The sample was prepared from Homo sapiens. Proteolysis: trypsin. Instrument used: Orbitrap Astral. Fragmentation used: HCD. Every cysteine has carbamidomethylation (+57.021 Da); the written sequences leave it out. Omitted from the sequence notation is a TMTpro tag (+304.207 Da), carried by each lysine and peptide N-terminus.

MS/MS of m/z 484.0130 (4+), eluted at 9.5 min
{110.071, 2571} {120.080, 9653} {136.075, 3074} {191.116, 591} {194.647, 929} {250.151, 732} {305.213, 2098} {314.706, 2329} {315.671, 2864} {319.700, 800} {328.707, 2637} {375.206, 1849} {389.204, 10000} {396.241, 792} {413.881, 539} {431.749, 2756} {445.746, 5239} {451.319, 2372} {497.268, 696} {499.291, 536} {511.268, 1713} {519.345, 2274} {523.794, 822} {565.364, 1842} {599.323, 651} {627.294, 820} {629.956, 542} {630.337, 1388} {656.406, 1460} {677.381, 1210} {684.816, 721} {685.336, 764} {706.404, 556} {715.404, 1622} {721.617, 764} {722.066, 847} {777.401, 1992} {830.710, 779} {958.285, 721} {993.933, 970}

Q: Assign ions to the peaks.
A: {"451.32": "y1+", "565.36": "y2+", "499.29": "b2+", "250.15": "b2++", "630.34": "b3+", "315.67": "b3++", "777.40": "b4+", "389.20": "b4++", "445.75": "b5++", "511.27": "b6++", "677.38": "y3-NH3+", "110.07": "Imm-H", "120.08": "Imm-F", "305.21": "cleaved tag"}

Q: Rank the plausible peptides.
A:
1. HGMFLMAFENK | almost certain

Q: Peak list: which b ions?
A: b2, b3, b4, b5 and b6.

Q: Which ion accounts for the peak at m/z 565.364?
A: Peak at m/z 565.364, assigned y2+: the last 2 residues (NK), charge 1+.

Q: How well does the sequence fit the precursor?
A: With a calculated m/z of 484.0134, the error comes to -0.9 ppm.